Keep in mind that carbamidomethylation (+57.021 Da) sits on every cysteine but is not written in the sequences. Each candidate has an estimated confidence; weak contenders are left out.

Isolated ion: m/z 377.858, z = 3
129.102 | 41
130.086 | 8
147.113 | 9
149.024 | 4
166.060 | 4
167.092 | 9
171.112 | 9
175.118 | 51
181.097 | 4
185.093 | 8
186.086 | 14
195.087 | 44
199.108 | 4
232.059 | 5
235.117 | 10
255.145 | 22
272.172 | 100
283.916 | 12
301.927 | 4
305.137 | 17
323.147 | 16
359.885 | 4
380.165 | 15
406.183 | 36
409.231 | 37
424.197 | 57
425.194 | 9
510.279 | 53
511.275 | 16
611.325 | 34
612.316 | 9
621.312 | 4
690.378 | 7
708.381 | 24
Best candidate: HGQTPTTHPR
Confidence: confident, 99%
Modifications: none | Elemental formula: C47H74N18O15 | Monoisotopic mass: 1130.5581 Da | Share of listed intensity explained: 77% | Backbone bonds with an ion: 8 of 9 | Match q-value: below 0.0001 | From protein: RCG25985, isoform CRA_a (rCG_25985, A6I1F8) | Location: 152-161 | Taxon: Rattus norvegicus | Precursor neutral mass: 1130.552 Da | Order not fixed by the main ion series: H1-G2
Peaks accounted for: a2 (167.092), TP-CO internal (171.112), y1 (175.118), TP-H2O internal (181.097), GQ internal (186.086), b2 (195.087), TP internal (199.108), HP internal (235.117), y2-NH3 (255.145), y2 (272.172), b3-H2O (305.137), b3 (323.147), b4-H2O (406.183), y3 (409.231), b4 (424.197), y4 (510.279), y5 (611.325), y6 (708.381)

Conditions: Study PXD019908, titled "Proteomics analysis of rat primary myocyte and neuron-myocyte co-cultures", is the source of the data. Sample species: Rattus norvegicus. The peptides result from digestion with trypsin. Mass spectrometer: Q Exactive.